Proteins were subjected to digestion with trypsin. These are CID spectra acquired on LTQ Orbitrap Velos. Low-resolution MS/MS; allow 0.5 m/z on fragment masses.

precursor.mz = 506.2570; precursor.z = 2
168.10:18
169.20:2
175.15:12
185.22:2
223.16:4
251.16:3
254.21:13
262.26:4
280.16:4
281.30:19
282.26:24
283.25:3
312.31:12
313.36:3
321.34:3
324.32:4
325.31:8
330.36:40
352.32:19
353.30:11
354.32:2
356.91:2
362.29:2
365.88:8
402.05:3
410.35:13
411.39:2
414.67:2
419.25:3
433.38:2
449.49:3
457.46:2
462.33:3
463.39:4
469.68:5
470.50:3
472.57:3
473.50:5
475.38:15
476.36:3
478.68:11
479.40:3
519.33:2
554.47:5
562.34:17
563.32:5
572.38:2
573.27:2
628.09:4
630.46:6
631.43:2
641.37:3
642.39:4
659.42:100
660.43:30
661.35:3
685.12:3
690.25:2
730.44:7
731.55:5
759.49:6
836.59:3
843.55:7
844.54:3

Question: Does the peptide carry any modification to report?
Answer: Yes. The peptide carries the following: cyclisation to pyroglutamate on the N-terminus.

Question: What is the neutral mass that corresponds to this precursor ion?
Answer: 1010.499 Da, from (m/z − 1.00728) × 2.

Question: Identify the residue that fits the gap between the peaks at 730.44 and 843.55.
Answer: The peaks are 113.11 apart, matching leucine or isoleucine (L/I) with residue mass 113.08.

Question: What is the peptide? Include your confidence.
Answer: (pyro)-QGLAPSYHR
Chance of being right: 90%
Other candidates: none in contention

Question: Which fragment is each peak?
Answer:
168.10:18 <?>
169.20:2 <b2>
175.15:12 <y1>
185.22:2 <?>
223.16:4 <?>
251.16:3 <?>
254.21:13 <a3>
262.26:4 <?>
280.16:4 <?>
281.30:19 <?>
282.26:24 <b3>
283.25:3 <?>
312.31:12 <y2>
313.36:3 <?>
321.34:3 <?>
324.32:4 <?>
325.31:8 <a4>
330.36:40 <y5 2+>
352.32:19 <?>
353.30:11 <b4>
354.32:2 <b4 iso1>
356.91:2 <?>
362.29:2 <?>
365.88:8 <y6 2+>
402.05:3 <?>
410.35:13 <?>
411.39:2 <?>
414.67:2 <?>
419.25:3 <?>
433.38:2 <b5-NH3>
449.49:3 <?>
457.46:2 <?>
462.33:3 <?>
463.39:4 <?>
469.68:5 <?>
470.50:3 <?>
472.57:3 <?>
473.50:5 <?>
475.38:15 <y3>
476.36:3 <y3 iso1>
478.68:11 <?>
479.40:3 <?>
519.33:2 <b6-H2O>
554.47:5 <?>
562.34:17 <y4>
563.32:5 <y4 iso1>
572.38:2 <?>
573.27:2 <?>
628.09:4 <?>
630.46:6 <?>
631.43:2 <?>
641.37:3 <y5-H2O>
642.39:4 <y5-NH3>
659.42:100 <y5>
660.43:30 <y5 iso1>
661.35:3 <?>
685.12:3 <?>
690.25:2 <?>
730.44:7 <y6>
731.55:5 <?>
759.49:6 <?>
836.59:3 <?>
843.55:7 <y7>
844.54:3 <y7 iso1>

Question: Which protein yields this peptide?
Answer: Nicotinamide/nicotinic acid mononucleotide adenylyltransferase 1 (NMA1, Q06178), residues 215 to 223.

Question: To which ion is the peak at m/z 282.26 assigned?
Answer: m/z 282.26 is due to b3, that is, the first 3 residues (QGL), charge 1+.